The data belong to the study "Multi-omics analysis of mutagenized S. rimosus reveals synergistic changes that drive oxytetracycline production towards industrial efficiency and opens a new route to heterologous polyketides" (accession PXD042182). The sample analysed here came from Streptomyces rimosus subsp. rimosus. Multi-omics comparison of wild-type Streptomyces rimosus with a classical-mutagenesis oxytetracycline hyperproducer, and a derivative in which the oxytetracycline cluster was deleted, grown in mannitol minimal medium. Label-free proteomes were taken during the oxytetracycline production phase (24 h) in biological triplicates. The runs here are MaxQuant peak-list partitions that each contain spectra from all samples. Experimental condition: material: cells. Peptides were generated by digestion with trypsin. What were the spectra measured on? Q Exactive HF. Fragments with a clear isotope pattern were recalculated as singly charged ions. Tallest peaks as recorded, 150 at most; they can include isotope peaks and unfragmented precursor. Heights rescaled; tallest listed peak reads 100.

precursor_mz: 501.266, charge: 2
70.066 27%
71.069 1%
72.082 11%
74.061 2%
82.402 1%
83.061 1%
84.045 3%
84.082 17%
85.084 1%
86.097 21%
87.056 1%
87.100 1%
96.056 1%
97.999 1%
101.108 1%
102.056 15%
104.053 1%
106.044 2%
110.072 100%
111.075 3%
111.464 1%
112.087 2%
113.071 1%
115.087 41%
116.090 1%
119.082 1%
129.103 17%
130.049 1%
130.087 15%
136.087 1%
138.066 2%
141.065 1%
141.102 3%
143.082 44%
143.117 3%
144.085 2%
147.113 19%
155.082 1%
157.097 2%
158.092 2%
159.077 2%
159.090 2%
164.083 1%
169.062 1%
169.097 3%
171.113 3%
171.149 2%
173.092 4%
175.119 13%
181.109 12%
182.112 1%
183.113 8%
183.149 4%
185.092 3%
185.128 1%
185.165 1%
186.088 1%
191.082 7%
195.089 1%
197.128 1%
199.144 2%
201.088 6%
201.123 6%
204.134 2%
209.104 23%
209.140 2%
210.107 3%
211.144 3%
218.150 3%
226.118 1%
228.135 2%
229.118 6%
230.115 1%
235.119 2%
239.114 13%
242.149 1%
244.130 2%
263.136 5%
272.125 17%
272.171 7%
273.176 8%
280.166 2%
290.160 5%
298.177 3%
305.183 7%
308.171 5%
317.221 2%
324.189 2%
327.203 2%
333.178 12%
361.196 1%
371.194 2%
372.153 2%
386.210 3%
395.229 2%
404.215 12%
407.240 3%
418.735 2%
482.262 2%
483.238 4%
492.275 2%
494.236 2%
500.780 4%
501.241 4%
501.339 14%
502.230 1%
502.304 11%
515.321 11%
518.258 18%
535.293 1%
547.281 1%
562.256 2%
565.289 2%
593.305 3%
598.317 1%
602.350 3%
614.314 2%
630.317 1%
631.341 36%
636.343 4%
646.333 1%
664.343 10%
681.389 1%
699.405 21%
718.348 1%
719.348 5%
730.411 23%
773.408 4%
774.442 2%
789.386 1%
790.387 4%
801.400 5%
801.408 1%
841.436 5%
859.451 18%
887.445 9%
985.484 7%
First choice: AAEVLNAGEK
Confidence: secure
Calculated monoisotopic mass: 1000.5189 Da
Matched intensity: 41%
Taxon: Streptomyces rimosus
Measured neutral mass: 1000.517 Da
Order not shown by the fragments: G8-E9
Peak labels: 72.082 = immonium V, 84.045 = immonium E-H2O, 84.082 = immonium K-NH3, 85.084 = immonium K-NH3 13C, 86.097 = immonium L/I, 87.056 = immonium N, 87.100 = immonium L/I 13C, 101.108 = immonium K, 102.056 = immonium E, 115.087 = a2, 116.090 = a2 13C, 129.103 = y1-H2O, 130.087 = y1-NH3, 143.082 = b2, 144.085 = b2 13C, 147.113 = y1, 244.130 = a3, 272.125 = b3, 327.203 = int. VLN, 333.178 = y3, 371.194 = b4, 372.153 = int. NAGE, 404.215 = y4, 518.258 = y5, 598.317 = b6, 614.314 = y6-NH3, 631.341 = y6, 730.411 = y7, 841.436 = y8-H2O, 859.451 = y8